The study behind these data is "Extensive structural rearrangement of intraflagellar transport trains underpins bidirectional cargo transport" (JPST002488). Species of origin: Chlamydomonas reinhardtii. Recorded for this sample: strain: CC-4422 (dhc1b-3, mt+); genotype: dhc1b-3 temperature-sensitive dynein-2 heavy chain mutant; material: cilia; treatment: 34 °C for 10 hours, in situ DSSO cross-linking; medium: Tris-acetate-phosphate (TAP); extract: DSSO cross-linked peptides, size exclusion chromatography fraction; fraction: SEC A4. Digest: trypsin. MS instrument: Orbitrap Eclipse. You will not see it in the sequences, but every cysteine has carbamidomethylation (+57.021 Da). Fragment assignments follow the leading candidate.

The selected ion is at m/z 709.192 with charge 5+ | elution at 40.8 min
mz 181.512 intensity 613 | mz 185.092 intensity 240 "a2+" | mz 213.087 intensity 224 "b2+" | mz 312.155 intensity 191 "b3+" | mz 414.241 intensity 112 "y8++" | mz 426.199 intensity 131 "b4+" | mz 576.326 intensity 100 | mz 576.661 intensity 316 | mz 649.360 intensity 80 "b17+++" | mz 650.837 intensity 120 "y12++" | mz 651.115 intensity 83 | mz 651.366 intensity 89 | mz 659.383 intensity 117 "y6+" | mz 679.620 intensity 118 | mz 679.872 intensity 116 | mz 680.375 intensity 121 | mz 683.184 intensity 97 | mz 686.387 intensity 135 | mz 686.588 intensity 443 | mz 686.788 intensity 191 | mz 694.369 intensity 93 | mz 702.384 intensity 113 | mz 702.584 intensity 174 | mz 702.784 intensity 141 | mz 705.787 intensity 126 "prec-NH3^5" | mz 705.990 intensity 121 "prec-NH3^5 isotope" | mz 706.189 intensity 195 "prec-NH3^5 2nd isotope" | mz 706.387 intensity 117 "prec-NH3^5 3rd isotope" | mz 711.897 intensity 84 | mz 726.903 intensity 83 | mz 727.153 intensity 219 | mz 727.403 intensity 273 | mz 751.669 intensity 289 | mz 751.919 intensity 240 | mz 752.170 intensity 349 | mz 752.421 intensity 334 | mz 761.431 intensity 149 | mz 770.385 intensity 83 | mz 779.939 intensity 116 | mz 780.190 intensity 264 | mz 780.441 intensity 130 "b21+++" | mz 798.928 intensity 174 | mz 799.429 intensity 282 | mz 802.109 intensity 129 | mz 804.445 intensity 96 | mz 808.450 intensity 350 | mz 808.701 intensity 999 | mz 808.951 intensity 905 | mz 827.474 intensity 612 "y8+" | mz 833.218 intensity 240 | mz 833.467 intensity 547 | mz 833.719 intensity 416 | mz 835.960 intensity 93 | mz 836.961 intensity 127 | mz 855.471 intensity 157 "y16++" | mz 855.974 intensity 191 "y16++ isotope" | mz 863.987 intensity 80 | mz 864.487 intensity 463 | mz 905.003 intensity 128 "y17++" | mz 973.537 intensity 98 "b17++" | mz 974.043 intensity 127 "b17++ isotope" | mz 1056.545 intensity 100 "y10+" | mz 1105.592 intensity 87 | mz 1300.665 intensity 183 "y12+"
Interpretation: DPVNLVIYRDGLQIHVLPAKPFNDPASANVIR
Certainty: fairly confident, 90%
Alternatives: none
Modified residues: none; Molecular formula: C161H257N45O45; Calculated monoisotopic mass: 3540.9205 Da; Intensity explained: 25%; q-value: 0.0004; Residues the ladder does not order: D1-P2, L5-H15, P18-K20, N23-D24, P25-A26, S27-R32